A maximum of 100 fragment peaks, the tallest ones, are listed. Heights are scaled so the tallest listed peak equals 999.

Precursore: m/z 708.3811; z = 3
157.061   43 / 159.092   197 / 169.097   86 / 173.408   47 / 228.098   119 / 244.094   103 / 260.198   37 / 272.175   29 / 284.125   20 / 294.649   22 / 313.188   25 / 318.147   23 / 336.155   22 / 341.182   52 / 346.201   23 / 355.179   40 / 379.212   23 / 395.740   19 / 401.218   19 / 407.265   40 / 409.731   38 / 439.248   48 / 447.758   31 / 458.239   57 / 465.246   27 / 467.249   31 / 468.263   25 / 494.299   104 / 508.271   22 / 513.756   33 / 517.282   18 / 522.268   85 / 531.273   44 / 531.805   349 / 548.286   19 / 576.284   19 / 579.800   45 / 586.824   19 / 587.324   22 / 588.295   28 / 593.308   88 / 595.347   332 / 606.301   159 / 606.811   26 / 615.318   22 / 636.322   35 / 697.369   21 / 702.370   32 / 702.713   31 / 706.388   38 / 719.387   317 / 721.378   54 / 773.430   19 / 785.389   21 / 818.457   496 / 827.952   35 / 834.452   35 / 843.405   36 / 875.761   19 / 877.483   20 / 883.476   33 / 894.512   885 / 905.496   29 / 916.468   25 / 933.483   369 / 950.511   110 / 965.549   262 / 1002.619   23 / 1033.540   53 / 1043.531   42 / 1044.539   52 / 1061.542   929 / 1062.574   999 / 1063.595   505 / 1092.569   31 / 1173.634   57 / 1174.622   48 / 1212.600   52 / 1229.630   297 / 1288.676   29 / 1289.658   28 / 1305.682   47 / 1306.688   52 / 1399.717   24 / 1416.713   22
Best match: (+27.99)-QALQHLVDQPAWITSFLK
P(correct): 0.90
Modified residues: formylation on the N-terminus
Monoisotopic mass: 2122.1211 Da
Precursor mass error: +0.2 ppm
Explained intensity: 72%
Protein's organism: Ferrimicrobium acidiphilum
Precursor neutral mass: 2122.121 Da
Order not shown by the fragments: W12-I13, L17-K18
Fragment matches:
260.198 → y2
407.265 → y3
494.299 → y4
595.347 → y5
894.512 → y7
447.758 → y7++
965.549 → y8
531.805 → y9++
1305.682 → y11
827.952 → y14++
157.061 → b1
228.098 → b2
341.182 → b3
606.301 → b5
719.387 → b6
818.457 → b7
409.731 → b7++
933.483 → b8
467.249 → b8++
1061.542 → b9
531.273 → b9++
579.800 → b10++
1229.630 → b11
615.318 → b11++
877.483 → y7-NH3
439.248 → y7-NH3++
1173.634 → y10-NH3
586.824 → y10-H2O++
587.324 → y10-NH3++
883.476 → y15-NH3++
588.295 → b5-H2O
294.649 → b5-H2O++
401.218 → b7-NH3++
458.239 → b8-H2O++
1043.531 → b9-H2O
522.268 → b9-H2O++
1212.600 → b11-NH3
606.811 → b11-NH3++
313.188 → a3
1033.540 → a9
702.713 → prec-NH3+++
169.097 → internal-PA
244.094 → internal-DQ
318.147 → internal-TSF-H2O
336.155 → internal-TSF
355.179 → internal-PAW
379.212 → internal-LQH
465.246 → internal-HLVD
468.263 → internal-PAWI
159.092 → imm(W)
1044.539 → b9-H2O M+1
1306.688 → y11 M+1

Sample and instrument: Sample organism: Ferrimicrobium acidiphilum DSM 19497. Sample conditions: strain: DSM 19497; material: cells. The protein sample was treated with trypsin for digestion. The mass spectrometer used was Orbitrap Fusion, with HCD as the fragmentation method.